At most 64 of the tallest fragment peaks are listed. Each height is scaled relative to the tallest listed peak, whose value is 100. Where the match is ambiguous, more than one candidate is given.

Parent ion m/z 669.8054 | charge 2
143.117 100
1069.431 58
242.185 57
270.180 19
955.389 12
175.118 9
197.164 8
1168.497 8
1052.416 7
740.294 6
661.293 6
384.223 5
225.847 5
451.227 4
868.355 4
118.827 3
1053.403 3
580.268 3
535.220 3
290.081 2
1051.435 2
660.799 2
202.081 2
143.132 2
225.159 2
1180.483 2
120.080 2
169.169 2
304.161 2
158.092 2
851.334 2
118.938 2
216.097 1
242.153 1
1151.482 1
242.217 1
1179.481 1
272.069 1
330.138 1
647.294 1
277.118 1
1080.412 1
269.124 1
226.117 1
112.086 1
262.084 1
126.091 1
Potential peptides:
1. [+57.0215]-LVNSQC[+57.0215]EFER - 70%
2. something unlisted - 30%
Neutral mass: 1337.596 Da
Peak labels: 175.118 = y(1), 304.161 = y(2), 451.227 = y(3), 580.268 = y(4), 740.294 = y(5), 868.355 = y(6), 955.389 = y(7), 1069.431 = y(8), 535.220 = y(8)^2, 1168.497 = y(9), 270.180 = b(2), 384.223 = b(3), 158.092 = y(1)-NH3, 851.334 = y(6)-NH3, 1052.416 = y(8)-NH3, 1151.482 = y(9)-NH3, 143.117 = a(1), 242.185 = a(2), 660.799 = precursor-H2O^2, 661.293 = precursor-NH3^2, 202.081 = internal NS, 216.097 = internal SQ, 262.084 = internal C[+57.0215]E-CO, 272.069 = internal C[+57.0215]E-H2O, 277.118 = internal EF, 290.081 = internal C[+57.0215]E, 330.138 = internal NSQ, 112.086 = imm(R-NH3), 120.080 = imm(F)

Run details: Species: Homo sapiens. PBAF (expressed in Expi293F cells) mixed 1:1 with acetylated nucleosome plus ADP-BeF3, cross-linked with DSS, acetone precipitated, reduced, alkylated, trypsin digested, C18 desalted; EASY-nLC, Q Exactive DDA, pLink2 analysis. Recorded for this sample: strain: Expi293F; material: purified recombinant PBAF complex bound to acetylated nucleosome; treatment: DSS cross-linking with ADP-BeF3. Digestion enzyme: trypsin. Spectra were recorded on Q Exactive using HCD fragmentation.